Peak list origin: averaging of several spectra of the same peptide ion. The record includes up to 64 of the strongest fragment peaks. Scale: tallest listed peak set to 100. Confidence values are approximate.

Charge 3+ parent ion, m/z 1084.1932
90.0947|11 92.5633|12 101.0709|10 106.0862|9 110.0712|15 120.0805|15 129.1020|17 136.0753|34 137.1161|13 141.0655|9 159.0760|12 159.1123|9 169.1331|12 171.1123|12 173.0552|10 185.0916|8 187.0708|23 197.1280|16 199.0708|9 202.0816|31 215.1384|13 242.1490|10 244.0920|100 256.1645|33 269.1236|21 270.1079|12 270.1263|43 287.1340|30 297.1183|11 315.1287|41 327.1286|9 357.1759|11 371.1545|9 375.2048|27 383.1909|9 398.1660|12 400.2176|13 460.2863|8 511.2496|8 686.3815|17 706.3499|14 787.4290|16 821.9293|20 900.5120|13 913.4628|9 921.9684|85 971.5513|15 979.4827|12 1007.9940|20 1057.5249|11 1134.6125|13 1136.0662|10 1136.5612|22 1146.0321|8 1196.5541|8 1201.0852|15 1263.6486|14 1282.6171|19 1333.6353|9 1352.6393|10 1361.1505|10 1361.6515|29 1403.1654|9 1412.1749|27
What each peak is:
- y4, 460.2863
- y6, 686.3815
- y7, 787.4290
- y8, 900.5120
- y9, 971.5513
- y10, 1134.6125
- y11, 1263.6486
- b2, 202.0816
- immonium H, 110.0712
- immonium F, 120.0805
- immonium Y, 136.0753
Candidate: SNFDGKN[+0.9840]HDTGVSPVFAGGVEYAITPEIATR (prob. 0.80); alternatively SN[+0.9840]FDGKNHDTGVSPVFAGGVEYAITPEIATR (prob. 0.10)

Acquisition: The material is from Escherichia coli. Fragmentation = HCD.